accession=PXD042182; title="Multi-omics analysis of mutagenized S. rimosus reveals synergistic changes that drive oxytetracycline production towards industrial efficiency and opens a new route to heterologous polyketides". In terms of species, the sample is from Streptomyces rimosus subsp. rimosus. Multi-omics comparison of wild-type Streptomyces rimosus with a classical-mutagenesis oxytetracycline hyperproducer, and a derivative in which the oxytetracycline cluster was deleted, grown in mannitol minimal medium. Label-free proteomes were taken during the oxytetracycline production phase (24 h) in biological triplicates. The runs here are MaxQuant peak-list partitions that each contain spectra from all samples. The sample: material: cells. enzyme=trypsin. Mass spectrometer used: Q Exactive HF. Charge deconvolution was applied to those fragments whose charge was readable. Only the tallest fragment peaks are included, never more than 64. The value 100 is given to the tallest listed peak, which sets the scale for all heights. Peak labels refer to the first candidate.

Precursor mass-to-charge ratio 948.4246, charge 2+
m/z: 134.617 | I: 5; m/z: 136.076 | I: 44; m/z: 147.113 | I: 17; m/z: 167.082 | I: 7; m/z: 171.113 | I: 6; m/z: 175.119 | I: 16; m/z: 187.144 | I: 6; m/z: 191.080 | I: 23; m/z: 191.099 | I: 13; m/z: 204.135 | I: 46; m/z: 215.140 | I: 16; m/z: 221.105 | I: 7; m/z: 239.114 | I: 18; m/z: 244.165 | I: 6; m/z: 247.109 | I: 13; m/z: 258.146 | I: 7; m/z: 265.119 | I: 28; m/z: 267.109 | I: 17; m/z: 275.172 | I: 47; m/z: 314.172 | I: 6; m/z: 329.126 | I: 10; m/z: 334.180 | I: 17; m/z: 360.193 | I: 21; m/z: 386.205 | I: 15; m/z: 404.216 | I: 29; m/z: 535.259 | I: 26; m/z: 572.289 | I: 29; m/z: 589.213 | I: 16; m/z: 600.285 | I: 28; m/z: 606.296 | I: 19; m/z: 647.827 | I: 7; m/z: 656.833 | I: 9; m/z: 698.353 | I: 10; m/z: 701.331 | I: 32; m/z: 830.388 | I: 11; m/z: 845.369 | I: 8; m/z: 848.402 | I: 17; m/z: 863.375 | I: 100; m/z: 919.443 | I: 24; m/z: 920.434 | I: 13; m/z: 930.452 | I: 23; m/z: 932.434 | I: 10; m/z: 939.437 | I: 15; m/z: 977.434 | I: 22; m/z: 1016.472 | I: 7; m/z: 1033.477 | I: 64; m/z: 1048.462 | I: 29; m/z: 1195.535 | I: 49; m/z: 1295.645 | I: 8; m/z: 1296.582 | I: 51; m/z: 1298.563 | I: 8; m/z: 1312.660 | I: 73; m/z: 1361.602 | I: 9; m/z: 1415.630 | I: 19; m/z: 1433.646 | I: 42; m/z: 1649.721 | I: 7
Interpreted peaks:
147.113,y1 +K
204.135,y2 +G
275.172,y3 +A
404.216,y4 +E
535.259,y5 +M
606.296,y6 +A
863.375,y8 +PC(+57.02)
977.434,y9 +N
1048.462,y10 +A
1195.535,y11 +F
1296.582,y12 +T
1433.646,y13 +H
171.113,b2 +VA
334.180,b3 +Y
600.285,b5 +EH
701.331,b6 +T
848.402,b7 +F
919.443,b8 +A
1033.477,b9 +N
1361.602,b12 +PC(+57.02)A
258.146,y3-NH3
386.205,y4-H2O
845.369,y8-H2O
1415.630,y13-H2O
830.388,b7-H2O
1016.472,b9-NH3
572.289,a5
939.437,prec-H2O^2+
221.105,int(HT-H2O)
239.114,int(HT)
267.109,int(EH)
589.213,int(PC(+57.02)AME)
136.076,Y immonium
Leading candidate: VAYEHTFANPC(+57.02)AMEAGK
Confidence: very strong
Formula: C82H122N22O26S2
Monoisotopic mass: 1894.8342 Da
Precursor error: +0.2 ppm
Matched intensity: 73%
Backbone bonds with an ion: 14 of 16
Protein: Probable subtilase-type protease inhibitor (sti2, A0ABY3Z9A7)
Location: 119-135
Organism: Streptomyces rimosus
Observed mass: 1894.835 Da